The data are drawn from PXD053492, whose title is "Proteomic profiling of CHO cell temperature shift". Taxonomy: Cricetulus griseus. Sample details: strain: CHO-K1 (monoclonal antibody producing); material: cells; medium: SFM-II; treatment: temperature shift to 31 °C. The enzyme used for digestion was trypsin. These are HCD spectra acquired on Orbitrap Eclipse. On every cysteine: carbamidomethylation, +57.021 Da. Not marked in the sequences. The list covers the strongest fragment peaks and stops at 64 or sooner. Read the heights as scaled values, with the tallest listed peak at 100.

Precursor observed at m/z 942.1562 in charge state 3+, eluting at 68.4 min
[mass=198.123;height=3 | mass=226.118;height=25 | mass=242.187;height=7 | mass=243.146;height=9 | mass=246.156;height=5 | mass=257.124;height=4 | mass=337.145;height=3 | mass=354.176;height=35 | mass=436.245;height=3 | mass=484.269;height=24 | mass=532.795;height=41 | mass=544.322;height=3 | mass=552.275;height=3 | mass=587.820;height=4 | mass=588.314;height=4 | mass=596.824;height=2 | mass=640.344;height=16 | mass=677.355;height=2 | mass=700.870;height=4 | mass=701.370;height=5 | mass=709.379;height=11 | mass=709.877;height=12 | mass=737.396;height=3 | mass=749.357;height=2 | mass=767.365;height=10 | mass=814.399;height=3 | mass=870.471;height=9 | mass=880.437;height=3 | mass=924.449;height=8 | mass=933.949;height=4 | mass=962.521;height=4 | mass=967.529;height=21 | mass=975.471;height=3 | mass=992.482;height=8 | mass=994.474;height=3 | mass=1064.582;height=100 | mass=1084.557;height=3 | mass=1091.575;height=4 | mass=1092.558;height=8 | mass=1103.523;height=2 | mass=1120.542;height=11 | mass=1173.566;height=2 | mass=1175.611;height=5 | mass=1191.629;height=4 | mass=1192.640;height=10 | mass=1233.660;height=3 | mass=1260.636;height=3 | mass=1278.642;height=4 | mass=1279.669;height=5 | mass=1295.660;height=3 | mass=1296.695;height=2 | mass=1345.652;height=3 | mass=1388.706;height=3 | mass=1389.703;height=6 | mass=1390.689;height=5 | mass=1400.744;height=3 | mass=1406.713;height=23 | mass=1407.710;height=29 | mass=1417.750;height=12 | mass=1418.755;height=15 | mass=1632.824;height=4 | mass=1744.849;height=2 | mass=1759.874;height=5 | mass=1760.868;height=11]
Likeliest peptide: (carb)-MLKPQPPQQTSQPQQPPPTQQAVAR (speculative, 30%)
Peak identities: 198.123 -> internal-PQ-CO, 226.118 -> internal-PQ, 242.187 -> internal-LK, 246.156 -> y2, 257.124 -> internal-QQ, 354.176 -> internal-PQQ, 484.269 -> y9(2+), 532.795 -> y10(2+), 544.322 -> y5, 552.275 -> internal-PPQQT, 587.820 -> y11-H2O(2+), 588.314 -> y11-NH3(2+), 596.824 -> y11(2+), 700.870 -> y13-NH3(2+), 701.370 -> y13-NH3(2+) isotope, 709.379 -> y13(2+), 709.877 -> y13(2+) isotope, 870.471 -> y8, 967.529 -> y9, 1064.582 -> y10, 1092.558 -> y20(2+), 1192.640 -> y11, 1389.703 -> b12-H2O, 1407.710 -> b12, 1417.750 -> y13, 1418.755 -> y13 isotope, 1632.824 -> b14, 1760.868 -> b15